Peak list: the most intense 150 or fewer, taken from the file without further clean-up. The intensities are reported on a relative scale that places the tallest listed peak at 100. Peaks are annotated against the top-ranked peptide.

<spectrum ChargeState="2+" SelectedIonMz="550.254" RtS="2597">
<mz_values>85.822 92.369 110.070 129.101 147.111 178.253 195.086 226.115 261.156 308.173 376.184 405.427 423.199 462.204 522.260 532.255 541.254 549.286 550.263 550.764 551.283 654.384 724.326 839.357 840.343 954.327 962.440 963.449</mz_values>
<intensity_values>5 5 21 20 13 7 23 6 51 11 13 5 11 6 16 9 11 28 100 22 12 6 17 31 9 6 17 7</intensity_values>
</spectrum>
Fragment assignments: 110.070 imm(H) | 129.101 y1-H2O | 147.111 y1 | 195.086 b2 | 261.156 y2 | 308.173 b3 | 376.184 y3 | 423.199 b4 | 522.260 b5 | 541.254 precursor-H2O++ | 724.326 b7 | 839.357 b8 | 962.440 y9 | 963.449 y9 M+1
Ranked matches: {"HGIDVSDN(+0.98)NK": 0.99}
Chemical formula: C44H70N14O19
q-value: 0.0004
Residues whose order the peaks leave open: S6-D7

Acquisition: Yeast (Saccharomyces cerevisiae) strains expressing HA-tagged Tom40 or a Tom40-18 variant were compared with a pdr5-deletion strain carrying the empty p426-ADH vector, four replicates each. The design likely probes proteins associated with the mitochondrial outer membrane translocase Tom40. Conditions of this sample: organism: Saccharomyces cerevisiae. The enzyme used for digestion was trypsin. Spectra were acquired by HCD fragmentation.